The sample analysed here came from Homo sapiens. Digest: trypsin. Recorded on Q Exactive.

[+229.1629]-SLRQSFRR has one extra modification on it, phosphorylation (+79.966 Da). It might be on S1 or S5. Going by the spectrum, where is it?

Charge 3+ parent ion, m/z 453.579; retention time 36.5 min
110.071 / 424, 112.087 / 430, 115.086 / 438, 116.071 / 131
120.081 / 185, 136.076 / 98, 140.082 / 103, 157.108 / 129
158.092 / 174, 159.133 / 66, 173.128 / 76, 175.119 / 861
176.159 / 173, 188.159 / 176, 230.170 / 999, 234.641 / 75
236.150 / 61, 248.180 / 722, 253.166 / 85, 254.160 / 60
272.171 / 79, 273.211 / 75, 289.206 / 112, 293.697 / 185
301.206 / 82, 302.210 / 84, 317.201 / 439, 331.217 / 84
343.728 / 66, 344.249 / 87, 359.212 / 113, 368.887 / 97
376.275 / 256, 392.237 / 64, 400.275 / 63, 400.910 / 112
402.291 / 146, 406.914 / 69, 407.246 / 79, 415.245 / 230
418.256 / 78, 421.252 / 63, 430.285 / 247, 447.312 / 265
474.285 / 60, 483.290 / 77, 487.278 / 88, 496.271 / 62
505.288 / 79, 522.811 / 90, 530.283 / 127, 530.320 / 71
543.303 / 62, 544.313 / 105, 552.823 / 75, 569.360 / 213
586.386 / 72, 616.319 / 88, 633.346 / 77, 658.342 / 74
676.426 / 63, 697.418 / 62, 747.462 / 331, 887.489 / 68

Take b3^2 at 293.697, b1 at 317.201 and b2 at 430.285: this evidence fits S5 and not S1. The modification lies on S5, hence [+229.1629]-SLRQS[+79.9663]FRR.

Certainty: 0.99
Marked peaks:
m/z 112.087: Imm-R-NH3
m/z 120.081: Imm-F
m/z 157.108: y1-H2O
m/z 158.092: y1-NH3
m/z 175.119: y1
m/z 230.170: intact tag
m/z 289.206: a1
m/z 293.697: b3^2
m/z 317.201: b1
m/z 331.217: y2
m/z 392.237: b5-H3PO4^2
m/z 402.291: a2
m/z 430.285: b2
m/z 569.360: b3-NH3
m/z 586.386: b3
m/z 697.418: b4-NH3